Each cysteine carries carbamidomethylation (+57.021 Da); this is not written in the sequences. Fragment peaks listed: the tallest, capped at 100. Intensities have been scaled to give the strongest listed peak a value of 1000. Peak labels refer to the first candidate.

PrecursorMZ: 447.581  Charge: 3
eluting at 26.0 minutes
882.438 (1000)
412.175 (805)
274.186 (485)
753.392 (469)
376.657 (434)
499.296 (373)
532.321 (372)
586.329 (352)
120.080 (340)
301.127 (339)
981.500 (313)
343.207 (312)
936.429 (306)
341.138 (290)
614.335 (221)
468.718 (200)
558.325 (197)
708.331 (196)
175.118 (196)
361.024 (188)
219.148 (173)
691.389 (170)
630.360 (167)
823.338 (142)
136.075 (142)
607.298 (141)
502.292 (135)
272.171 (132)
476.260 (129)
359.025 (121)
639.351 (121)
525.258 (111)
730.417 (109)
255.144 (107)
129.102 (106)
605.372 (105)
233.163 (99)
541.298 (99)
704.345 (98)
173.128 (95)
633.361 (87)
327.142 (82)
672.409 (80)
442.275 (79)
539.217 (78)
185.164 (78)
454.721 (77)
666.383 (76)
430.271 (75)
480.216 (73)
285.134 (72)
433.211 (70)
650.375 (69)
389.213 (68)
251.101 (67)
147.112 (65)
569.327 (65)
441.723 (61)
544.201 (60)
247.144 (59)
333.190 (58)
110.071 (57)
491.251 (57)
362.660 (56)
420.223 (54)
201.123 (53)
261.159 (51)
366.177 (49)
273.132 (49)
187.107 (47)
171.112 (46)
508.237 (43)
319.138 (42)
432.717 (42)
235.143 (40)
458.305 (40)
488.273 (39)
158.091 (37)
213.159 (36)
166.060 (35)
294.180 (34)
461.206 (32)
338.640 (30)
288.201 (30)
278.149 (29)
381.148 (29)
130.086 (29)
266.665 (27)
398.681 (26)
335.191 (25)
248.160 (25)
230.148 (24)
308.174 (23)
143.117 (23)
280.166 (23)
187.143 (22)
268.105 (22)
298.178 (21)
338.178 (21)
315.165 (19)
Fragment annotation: 175.118 is y1 +R; 274.186 is y2 +V; 389.213 is y3 +D; 502.292 is y4 +L; 639.351 is y5 +H; 753.392 is y6 +N; 882.438 is y7 +E; 441.723 is y7 2+; 981.500 is y8 +V; 491.251 is y8 2+; 247.144 is b2 +VF; 420.223 is b7 2+; 158.091 is y1-NH3; 432.717 is y7-H2O 2+; 433.211 is y7-NH3 2+; 219.148 is a2; 366.177 is int HLD; 381.148 is int ENH; 480.216 is int VENH; 110.071 is H immonium; 120.080 is F immonium
Likeliest peptide: VFLVENHLDVR
Probability correct: 99%
PTMs: none
Molecular formula: C61H97N17O17
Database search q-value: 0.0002
Protein match: Uncharacterized protein (PPAR00522_LOCUS380, A0A7S0UM43)
Residues: 149-159
Neutral mass: 1339.721 Da
Residues the ladder does not order: V1-F2

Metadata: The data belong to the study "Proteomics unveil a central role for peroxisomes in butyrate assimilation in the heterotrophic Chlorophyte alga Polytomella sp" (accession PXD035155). Biological source: Polytomella sp. SAG 198.80. Conditions of this sample: strain: SAG 198.80; material: cells; medium: HBP medium with butyrate (1 gC/L); time: exponential growth phase. Proteins were proteolysed with trypsin. What were the spectra measured on? Q Exactive HF.